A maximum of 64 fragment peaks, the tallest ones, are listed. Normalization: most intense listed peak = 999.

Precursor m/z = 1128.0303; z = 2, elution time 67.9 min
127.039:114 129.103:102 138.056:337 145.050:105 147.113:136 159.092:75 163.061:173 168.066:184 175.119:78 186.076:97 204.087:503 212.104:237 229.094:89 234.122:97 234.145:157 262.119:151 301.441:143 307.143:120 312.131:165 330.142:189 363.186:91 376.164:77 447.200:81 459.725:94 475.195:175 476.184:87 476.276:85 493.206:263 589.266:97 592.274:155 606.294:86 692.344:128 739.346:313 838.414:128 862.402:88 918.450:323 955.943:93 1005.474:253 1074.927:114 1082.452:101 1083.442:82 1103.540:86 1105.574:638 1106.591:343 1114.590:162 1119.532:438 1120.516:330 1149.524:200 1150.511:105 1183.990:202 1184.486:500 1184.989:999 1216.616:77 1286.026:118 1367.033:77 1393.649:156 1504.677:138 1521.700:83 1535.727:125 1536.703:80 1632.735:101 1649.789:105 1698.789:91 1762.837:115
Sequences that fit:
- (cam)-GNTYLQQC(cam)QPGLVFVDAC(cam)K (0.45)
Observed mass: 2254.046 Da
Explained peaks: y(1) 147.113, y(2) 307.143, y(5) 592.274, y(6) 739.346, y(7) 838.414, y(10) 1105.574, y(12) 1393.649, y(13) 1521.700, y(14) 1649.789, b(2) 229.094, b(3) 330.142, b(4) 493.206, b(5) 606.294, b(7) 862.402, b(9) 1150.511, b(15) 1762.837, y(1)-H2O 129.103, y(11)-NH3 1216.616, y(13)-NH3 1504.677, y(14)-NH3 1632.735, y(17)-NH3 2+ 1005.474, b(3)-H2O 312.131, b(4)-H2O 475.195, b(4)-NH3 476.184, b(5)-NH3 589.266, prec-NH3 2+ 1119.532

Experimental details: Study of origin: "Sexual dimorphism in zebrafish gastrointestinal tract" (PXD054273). The specimen is from Danio rerio. Sample details: material: gastrointestinal tract. The peptides come from proteins digested with trypsin. Instrument: Q Exactive HF (fragmentation by HCD).